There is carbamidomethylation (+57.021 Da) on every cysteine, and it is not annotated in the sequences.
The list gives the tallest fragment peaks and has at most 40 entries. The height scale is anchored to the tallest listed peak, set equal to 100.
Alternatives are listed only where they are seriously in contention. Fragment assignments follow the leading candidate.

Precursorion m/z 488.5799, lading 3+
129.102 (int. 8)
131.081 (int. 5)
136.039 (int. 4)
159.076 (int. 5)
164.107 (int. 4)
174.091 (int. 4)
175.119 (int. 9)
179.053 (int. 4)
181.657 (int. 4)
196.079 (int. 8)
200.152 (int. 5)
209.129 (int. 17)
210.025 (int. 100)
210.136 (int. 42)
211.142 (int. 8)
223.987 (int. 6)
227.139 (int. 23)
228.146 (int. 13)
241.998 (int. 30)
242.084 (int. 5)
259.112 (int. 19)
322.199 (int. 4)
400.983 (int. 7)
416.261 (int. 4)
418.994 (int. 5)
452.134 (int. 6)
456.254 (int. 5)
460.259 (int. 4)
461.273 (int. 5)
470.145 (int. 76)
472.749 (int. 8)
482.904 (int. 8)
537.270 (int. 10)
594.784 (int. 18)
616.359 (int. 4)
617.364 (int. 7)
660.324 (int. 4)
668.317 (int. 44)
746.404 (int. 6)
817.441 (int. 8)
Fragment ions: y(1) +R at 175.119, y(5) at 660.324, y(7) 2+ +QR at 472.749, y(8) 2+ +E at 537.270, y(9) 2+ +D at 594.784, y(10) 2+ +F at 668.317, p-NH3 3+ at 482.904
Sequences that fit:
- KFDEQREEVQR - confident, 99%
Chemical formula: C61H98N20O22
Calculated monoisotopic mass: 1462.7165 Da
Precursor mass error: +1.0 ppm
Explained intensity: 18%
Cleavages seen: 6 of 10
Observed mass: 1462.718 Da
Order not fixed by the main ion series: Q5-R6, E7-Q10

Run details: Sample source (organism): Mycobacterium tuberculosis H37Rv. Digestion enzyme: trypsin. The mass spectrometer used for acquisition was Orbitrap Eclipse.